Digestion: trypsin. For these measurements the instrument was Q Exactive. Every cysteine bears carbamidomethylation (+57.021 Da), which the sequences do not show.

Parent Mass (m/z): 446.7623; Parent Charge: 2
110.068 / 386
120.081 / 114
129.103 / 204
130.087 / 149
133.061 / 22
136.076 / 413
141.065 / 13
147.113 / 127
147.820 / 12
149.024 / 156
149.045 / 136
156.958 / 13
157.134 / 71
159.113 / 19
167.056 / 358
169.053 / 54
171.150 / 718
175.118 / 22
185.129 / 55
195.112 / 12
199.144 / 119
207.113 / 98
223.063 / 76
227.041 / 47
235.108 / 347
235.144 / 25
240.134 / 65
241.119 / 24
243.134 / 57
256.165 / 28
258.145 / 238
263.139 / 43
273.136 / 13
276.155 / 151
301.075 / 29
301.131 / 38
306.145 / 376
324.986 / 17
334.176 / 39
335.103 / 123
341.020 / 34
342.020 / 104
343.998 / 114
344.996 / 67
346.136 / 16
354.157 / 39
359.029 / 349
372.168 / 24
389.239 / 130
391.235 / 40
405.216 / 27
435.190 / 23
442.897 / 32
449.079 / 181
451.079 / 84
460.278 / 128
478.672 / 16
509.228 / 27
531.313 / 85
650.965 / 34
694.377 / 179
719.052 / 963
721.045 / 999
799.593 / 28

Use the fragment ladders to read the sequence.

Taking the precursor at m/z 446.7623 with its charge of 2+, we get a neutral mass of 891.510 Da.

y series | from C-terminus | start H2O + H+ (19.018):
y1 147.113: +128.095 = K
y2 276.155: +129.042 = E
y3 389.239: +113.084 = L/I
y4 460.278: +71.039 = A
y5 531.313: +71.035 = A
y6 694.377: +163.064 = Y
From the final y ion to the full peptide (MH+): 198.14 = tentatively V + V

Putting the steps together: {198.14}YAALEK. This is not a full sequence. Each L may be isoleucine.

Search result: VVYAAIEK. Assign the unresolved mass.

- VV: calculated 198.137, observed 198.14
The peptide's calculated mass is 891.507 Da.

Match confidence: 99%
Fragment annotation: 129.103 [y1-H2O]; 130.087 [y1-NH3]; 136.076 [imm Y]; 147.113 [y1]; 171.150 [a2]; 199.144 [b2]; 256.165 [int. AAI]; 258.145 [y2-H2O]; 276.155 [y2]; 306.145 [int. YAA]; 334.176 [int. VYA]; 389.239 [y3]; 405.216 [int. VYAA]; 460.278 [y4]; 531.313 [y5]; 694.377 [y6]